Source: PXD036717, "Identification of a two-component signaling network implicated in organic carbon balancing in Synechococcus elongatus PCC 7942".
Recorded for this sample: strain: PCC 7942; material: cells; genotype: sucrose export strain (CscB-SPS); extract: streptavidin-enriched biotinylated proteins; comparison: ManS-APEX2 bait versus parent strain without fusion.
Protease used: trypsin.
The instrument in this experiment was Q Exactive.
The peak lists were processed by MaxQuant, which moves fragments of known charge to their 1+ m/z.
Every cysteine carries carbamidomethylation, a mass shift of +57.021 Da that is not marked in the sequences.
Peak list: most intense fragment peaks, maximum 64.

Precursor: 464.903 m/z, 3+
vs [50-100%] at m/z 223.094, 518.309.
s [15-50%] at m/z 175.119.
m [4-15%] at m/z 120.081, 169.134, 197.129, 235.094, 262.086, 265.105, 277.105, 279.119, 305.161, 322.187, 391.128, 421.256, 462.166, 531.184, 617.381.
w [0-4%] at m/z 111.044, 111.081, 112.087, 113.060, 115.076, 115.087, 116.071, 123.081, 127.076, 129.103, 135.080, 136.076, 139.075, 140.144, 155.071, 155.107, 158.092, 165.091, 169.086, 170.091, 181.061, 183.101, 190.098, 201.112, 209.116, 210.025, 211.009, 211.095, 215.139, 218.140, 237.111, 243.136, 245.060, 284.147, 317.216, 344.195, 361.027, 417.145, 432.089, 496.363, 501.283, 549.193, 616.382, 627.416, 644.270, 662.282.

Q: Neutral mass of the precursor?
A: Evaluating 3 × (m/z − 1.00728) gives 1391.687 Da.

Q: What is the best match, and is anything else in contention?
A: NM(+15.99)EASLNVPVFR (high, 99%)

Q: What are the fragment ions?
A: imm(R-NH3) (112.087); imm(F) (120.081); y1-NH3 (158.092); internal-VP-CO (169.134); y1 (175.119); internal-VP (197.129); b2-NH3 (245.060); b2 (262.086); y2-NH3 (305.161); y2 (322.187); internal-PVF (344.195); b3 (391.128); y3 (421.256); b4 (462.166); y4-NH3 (501.283); y4 (518.309); b5-H2O (531.184); b5 (549.193); y5 (617.381); b6-H2O (644.270); b6 (662.282)

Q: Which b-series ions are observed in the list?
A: b2, b3, b4, b5 and b6.